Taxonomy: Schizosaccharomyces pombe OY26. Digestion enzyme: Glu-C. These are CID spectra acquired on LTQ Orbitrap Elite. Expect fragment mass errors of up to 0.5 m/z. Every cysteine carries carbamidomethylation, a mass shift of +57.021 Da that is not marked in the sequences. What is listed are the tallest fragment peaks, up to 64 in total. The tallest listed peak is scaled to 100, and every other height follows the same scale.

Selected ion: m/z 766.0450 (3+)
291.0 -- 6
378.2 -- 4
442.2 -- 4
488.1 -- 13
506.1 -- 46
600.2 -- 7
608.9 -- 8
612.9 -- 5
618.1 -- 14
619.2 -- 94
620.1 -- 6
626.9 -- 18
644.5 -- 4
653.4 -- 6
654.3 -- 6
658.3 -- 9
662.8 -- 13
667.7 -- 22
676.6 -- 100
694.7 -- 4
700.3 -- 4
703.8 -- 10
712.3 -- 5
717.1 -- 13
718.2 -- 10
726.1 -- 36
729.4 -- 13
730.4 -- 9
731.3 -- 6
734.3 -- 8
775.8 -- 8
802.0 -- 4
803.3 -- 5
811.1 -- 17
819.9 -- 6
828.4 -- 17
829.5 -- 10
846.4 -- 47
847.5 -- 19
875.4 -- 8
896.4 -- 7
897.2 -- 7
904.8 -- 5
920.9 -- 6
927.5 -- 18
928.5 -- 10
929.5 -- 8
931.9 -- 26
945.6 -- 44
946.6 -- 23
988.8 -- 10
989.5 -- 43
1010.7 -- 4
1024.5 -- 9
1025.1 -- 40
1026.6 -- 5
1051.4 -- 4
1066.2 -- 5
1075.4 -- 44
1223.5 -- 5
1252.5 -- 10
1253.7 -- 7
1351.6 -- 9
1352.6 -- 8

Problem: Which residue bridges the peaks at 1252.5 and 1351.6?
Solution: The match is valine (V): gap 99.1, residue mass 99.1.

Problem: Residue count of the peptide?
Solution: It has 21 residues.

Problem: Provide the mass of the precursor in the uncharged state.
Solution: In daltons, 2295.113, from (m/z − 1.00728) × 3.

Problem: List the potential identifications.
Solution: KLAEEYSDDSNVVVAKIDATE (prob. 99%)

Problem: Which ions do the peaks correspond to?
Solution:
| m/z | ion |
|---|---|
| 442.2 | b4 |
| 626.9 | b11^2 |
| 658.3 | y6-H2O |
| 667.7 | b12-H2O^2 or b12-NH3^2 |
| 676.6 | b12^2 or y6 |
| 717.1 | b13-H2O^2 or b20^3 |
| 726.1 | b13^2 |
| 729.4 | y7-H2O or y14-H2O^2 |
| 734.3 | b6 |
| 802.0 | b15-H2O^2 |
| 811.1 | b15^2 |
| 828.4 | y8-H2O |
| 829.5 | y8-H2O isotope |
| 846.4 | y8 |
| 847.5 | y8 isotope |
| 875.4 | b16^2 |
| 927.5 | y9-H2O |
| 928.5 | y9-H2O isotope |
| 931.9 | b17^2 |
| 945.6 | y9 |
| 946.6 | y9 isotope |
| 988.8 | b18^2 |
| 1024.5 | b19^2 |
| 1026.6 | y10-H2O |
| 1051.4 | b9 |
| 1066.2 | b20-H2O^2 |
| 1075.4 | b20^2 |
| 1252.5 | b11 |
| 1351.6 | b12 |
| 1352.6 | b12 isotope |